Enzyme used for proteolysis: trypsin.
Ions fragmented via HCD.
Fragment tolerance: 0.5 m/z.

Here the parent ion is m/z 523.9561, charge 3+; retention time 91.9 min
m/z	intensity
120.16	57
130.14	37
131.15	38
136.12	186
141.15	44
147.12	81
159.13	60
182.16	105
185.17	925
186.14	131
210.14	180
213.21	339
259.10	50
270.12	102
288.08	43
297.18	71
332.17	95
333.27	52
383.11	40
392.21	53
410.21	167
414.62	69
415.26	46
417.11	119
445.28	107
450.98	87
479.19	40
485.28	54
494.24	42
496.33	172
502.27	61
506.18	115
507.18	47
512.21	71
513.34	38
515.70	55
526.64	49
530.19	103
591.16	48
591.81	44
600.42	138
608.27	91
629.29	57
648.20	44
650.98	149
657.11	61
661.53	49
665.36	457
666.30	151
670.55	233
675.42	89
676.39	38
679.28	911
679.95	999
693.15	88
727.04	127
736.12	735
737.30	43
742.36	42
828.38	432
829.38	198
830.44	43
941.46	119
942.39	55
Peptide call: VLGTEELYGYLK(+57.02)K [probable, 90%]
Molecular formula: C73H116N16O22
Monoisotopic mass: 1568.8450 Da
Error: +0.9 ppm
Backbone bonds with an ion: 11 of 12
Observed mass: 1568.846 Da
Identified fragments: y1 = 147.12, y2 = 332.17, y3 = 445.28, y4 = 608.27, y5 = 665.36, y6 = 828.38, y6(2+) = 414.62, y7 = 941.46, y9(2+) = 600.42, y10(2+) = 650.98, y11(2+) = 679.28, y12(2+) = 736.12, b2 = 213.21, b3 = 270.12, b6 = 629.29, b7 = 742.36, y1-NH3 = 130.14, y11-H2O(2+) = 670.55, y12-H2O(2+) = 727.04, a2 = 185.17, immonium Y = 136.12, y5 iso1 = 666.30, y6 iso1 = 829.38, y7 iso1 = 942.39